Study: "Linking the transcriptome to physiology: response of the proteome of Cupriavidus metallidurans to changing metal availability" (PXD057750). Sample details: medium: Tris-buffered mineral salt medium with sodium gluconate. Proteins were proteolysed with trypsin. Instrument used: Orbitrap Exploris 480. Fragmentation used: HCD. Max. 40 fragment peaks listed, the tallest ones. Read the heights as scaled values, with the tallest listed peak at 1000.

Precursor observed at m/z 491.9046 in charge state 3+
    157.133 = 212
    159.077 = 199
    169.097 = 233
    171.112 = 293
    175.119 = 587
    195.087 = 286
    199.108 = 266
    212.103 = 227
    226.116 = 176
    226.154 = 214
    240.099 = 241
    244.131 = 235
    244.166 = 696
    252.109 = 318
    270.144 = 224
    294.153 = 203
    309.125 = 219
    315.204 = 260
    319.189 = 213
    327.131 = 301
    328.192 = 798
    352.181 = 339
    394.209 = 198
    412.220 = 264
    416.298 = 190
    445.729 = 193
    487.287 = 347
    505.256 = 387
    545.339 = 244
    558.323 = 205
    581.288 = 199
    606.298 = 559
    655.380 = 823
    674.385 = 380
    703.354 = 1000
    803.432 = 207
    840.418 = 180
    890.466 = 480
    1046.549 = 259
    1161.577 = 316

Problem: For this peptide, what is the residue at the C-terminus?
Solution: The residue is arginine (R).

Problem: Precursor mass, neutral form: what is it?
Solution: Evaluating 3 × (m/z − 1.00728) gives 1472.692 Da.

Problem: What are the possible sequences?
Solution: VGHNPEHPTIC[Carbamidomethyl]GR (99%)

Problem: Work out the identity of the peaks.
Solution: y1 175.119 | y5 606.298 | y6 703.354 | y6^2 352.181 | y7 840.418 | b3 294.153 | b5 505.256

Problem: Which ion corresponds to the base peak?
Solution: Ion y6 is the peak at m/z 703.354: the last 6 residues (PTICGR), charge 1+.